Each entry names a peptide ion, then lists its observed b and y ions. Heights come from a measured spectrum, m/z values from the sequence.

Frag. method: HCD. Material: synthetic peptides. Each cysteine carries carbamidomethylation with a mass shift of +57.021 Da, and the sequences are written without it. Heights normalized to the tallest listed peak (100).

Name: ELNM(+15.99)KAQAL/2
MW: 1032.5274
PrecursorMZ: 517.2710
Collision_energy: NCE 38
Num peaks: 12
132.10 100 y1
203.14 50 y2
243.13 14 b2
331.20 4 y3
357.18 8 b3
504.21 7 b4
530.33 23 y5
632.31 5 b5
677.37 10 y6
703.34 10 b6
791.41 12 y7
831.40 3 b7

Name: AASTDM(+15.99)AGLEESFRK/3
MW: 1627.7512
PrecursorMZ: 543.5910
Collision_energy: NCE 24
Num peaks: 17
143.08 20 b2
147.11 2 y1
230.11 4 b3
331.16 2 b4
398.20 1 y6++
450.28 1 y3
483.26 1 y8++
518.77 2 y9++
537.31 1 y4
592.29 7 y10++
649.81 18 y11++
666.36 3 y5
700.33 20 y12++
743.85 100 y13++
779.36 10 y14++
795.40 2 y6
965.51 1 y8

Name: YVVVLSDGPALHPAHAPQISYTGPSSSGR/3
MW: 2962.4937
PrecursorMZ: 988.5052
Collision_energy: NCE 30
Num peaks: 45
136.07 18 immonium Y
175.12 3 y1
232.14 1 y2
263.14 100 b2
319.17 1 y3
362.21 84 b3
406.20 1 y4
461.28 26 b4
574.36 6 b5
590.29 7 y6
647.31 11 y7
661.39 1 b6
668.83 12 y13++
704.35 2 y14++
748.36 11 y8
772.88 5 y15++
776.42 2 b7
778.91 2 b15++
808.39 3 y16++
814.43 2 b16++
833.44 1 b8
856.92 19 y17++
911.42 8 y9
925.45 13 y18++
926.99 1 b18++
981.99 5 y19++
998.45 17 y10
1017.51 2 y20++
1066.04 17 y21++
1094.55 53 y22++
1111.54 7 y11
1152.06 20 y23++
1195.58 62 y24++
1239.60 2 y12
1251.67 3 b12
1252.12 50 y25++
1301.65 28 y26++
1336.65 35 y13
1351.19 19 y27++
1407.69 12 y14
1544.75 6 y15
1615.78 2 y16
1627.86 2 b16
1712.84 21 y17
1849.89 3 y18

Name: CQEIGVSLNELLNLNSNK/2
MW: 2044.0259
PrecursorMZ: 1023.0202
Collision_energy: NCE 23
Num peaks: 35
147.11 5 y1
261.16 9 y2
289.10 41 b2
348.19 24 y3
418.14 89 b3
462.23 46 y4
531.22 89 b4
575.31 23 y5
588.24 23 b5
687.31 84 b6
689.36 66 y6
757.91 1 y14++
774.35 16 b7
802.44 36 y7
814.45 3 y15++
878.98 9 y16++
887.43 15 b8
915.53 22 y8
943.00 2 y17++
1001.47 9 b9
1044.57 17 y9
1130.51 12 b10
1158.61 39 y10
1243.60 15 b11
1271.70 22 y11
1356.68 18 b12
1358.73 100 y12
1457.80 13 y13
1470.73 7 b13
1514.82 66 y14
1583.81 10 b14
1627.90 16 y15
1697.85 3 b15
1756.94 8 y16
1784.88 1 b16

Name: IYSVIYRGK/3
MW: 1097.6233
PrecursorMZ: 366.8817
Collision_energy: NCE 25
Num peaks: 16
147.11 1 y1
204.13 2 y2
262.15 1 y4++
277.15 7 b2
318.70 18 y5++
360.24 5 y3
364.19 1 b3
368.23 17 y6++
411.75 44 y7++
463.26 1 b4
476.77 1 b8++
493.28 44 y8++
523.30 51 y4
636.38 100 y5
735.45 28 y6
822.48 23 y7

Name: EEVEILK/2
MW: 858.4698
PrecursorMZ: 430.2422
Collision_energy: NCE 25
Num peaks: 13
147.11 46 y1
251.67 1 y4++
259.09 9 b2
260.20 67 y2
301.20 31 y5++
358.16 1 b3
365.72 1 y6++
373.28 58 y3
487.20 1 b4
502.32 100 y4
600.29 1 b5
601.39 73 y5
730.43 5 y6

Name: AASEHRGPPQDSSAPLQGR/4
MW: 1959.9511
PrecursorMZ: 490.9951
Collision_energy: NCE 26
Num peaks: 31
143.08 2 b2
175.12 2 y1
180.60 1 y3++
230.11 1 b3
232.14 9 y2
285.67 100 y5++
321.19 6 y6++
344.51 2 b10+++
359.16 1 b4
360.20 44 y3
382.85 7 b11+++
403.70 1 b8++
411.86 2 b12+++
440.87 1 b13+++
473.28 26 y4
496.22 1 b5
516.25 8 b10++
570.34 87 y5
573.77 23 b11++
577.96 1 y16+++
606.97 1 y17+++
617.28 10 b12++
641.37 4 y6
660.80 38 b13++
696.32 85 b14++
709.34 2 b7
728.40 3 y7
744.84 1 b15++
801.39 2 b16++
806.39 1 b8
815.44 1 y8

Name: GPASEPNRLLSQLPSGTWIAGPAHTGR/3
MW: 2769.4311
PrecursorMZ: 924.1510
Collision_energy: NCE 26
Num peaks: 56
155.08 9 b2
175.12 5 y1
226.12 10 b3
232.14 5 y2
313.15 5 b4
319.67 6 y6++
333.19 12 y3
348.18 13 y7++
383.70 12 y8++
440.24 7 y9++
442.19 11 b5
470.25 11 y4
518.28 9 b10++
533.28 9 y10++
541.28 3 y5
561.80 4 b11++
583.81 3 y11++
612.32 7 y12++
625.83 34 b12++
638.34 32 y6
655.83 2 y13++
682.37 19 b13++
695.36 93 y7
704.36 59 y14++
730.90 1 b14++
760.90 9 y15++
766.40 100 y8
802.92 3 b16++
809.39 3 b8
824.93 1 y16++
853.45 12 b17++
868.45 4 y17++
879.48 50 y9
922.47 5 b9
924.99 35 y18++
946.49 6 b18++
981.53 4 y19++
1003.03 4 b19++
1035.56 20 b10
1038.55 4 b20++
1065.56 27 y10
1122.59 8 b11
1165.13 13 y22++
1166.61 18 y11
1219.63 2 b24++
1223.63 12 y12
1229.65 2 y23++
1250.65 22 b12
1273.17 2 y24++
1308.69 3 y25++
1310.66 15 y13
1363.73 48 b13
1407.71 75 y14
1520.80 3 y15
1604.84 2 b16
1705.89 2 b17